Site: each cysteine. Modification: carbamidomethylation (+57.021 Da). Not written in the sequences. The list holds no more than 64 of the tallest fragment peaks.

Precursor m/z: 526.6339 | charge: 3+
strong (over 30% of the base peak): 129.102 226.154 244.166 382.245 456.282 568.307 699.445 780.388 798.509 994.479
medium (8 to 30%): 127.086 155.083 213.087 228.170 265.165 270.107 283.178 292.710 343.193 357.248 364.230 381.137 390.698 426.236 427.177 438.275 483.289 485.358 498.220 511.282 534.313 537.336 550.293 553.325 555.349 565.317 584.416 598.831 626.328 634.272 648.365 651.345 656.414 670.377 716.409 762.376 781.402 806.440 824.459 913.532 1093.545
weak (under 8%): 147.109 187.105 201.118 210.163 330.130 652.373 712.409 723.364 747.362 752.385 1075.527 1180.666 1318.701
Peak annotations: 244.166 y2 +PK, 357.248 y3 +I, 584.416 y5 +VK, 292.710 y5^2, 699.445 y6 +D, 798.509 y7 +V, 913.532 y8 +D, 534.313 y10^2 +GP, 598.831 y11^2 +E, 648.365 y12^2 +V, 712.409 y13^2 +K, 155.083 b2 +GP, 283.178 b3 +K, 382.245 b4 +V, 511.282 b5 +E, 568.307 b6 +G, 780.388 b8 +PD, 390.698 b8^2, 994.479 b10 +VD, 1093.545 b11 +V, 716.409 b14^2 +KIP, 129.102 y1-H2O, 226.154 y2-H2O, 265.165 b3-H2O, 364.230 b4-H2O, 550.293 b6-H2O, 762.376 b8-H2O, 1075.527 b11-H2O, 127.086 a2, 213.087 int(PD), 228.170 int(KV), 270.107 int(GPD), 330.130 int(DVD), 456.282 int(DVKI)
Leading candidate: GPKVEGPDVDVKIPK 0.99
Molecular formula: C71H120N18O22; Precursor error: -1.6 ppm; Share of listed intensity explained: 73%; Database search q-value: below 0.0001; Measured neutral mass: 1576.880 Da; Order taken from the database: G1-P2

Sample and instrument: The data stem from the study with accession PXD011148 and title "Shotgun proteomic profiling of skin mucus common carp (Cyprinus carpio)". Sample source (organism): Cyprinus carpio. The sample: material: skin mucus; treatment: Ichthyophthirius multifiliis exposure by cohabitation; time: 9 days post-exposure; group: exposed 9 days. Protease for the digest: trypsin. Acquisition was done on TripleTOF 5600.